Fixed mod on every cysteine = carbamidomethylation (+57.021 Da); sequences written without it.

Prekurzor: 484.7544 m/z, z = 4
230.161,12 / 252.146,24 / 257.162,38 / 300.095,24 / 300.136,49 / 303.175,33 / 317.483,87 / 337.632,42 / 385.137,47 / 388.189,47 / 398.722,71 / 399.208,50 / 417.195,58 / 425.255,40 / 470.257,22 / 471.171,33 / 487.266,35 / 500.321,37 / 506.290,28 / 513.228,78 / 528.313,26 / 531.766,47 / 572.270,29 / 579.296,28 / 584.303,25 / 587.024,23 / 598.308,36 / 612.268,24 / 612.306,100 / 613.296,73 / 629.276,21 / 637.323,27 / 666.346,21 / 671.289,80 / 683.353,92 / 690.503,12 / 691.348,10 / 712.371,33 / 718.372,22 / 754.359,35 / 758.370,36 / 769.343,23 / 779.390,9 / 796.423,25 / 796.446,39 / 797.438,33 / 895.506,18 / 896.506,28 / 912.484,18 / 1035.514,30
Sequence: KPDGDVLAMNVIEEIHR
Estimated confidence: 90%
Modified residues: none; Elemental formula: C83H138N24O27S; Precursor mass error: +0.1 ppm; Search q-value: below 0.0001; Protein match: Fructose-1,6-bisphosphate aldolase (CCNA_03360, A0A0H3CBD8); Organism: Caulobacter vibrioides; Observed mass: 1934.988 Da
Peak assignments:
385.137	PDGD internal
398.722	y6++
513.228	b5
584.303	a6
612.306	b6
683.353	y5
779.390	b8-NH3
796.423	b8
796.446	y6
895.506	y7

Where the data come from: The sample is from Caulobacter vibrioides NA1000. The sample: strain: NA1000; material: whole cells. The protease used was trypsin. The experiment used timsTOF Pro as its mass spectrometer.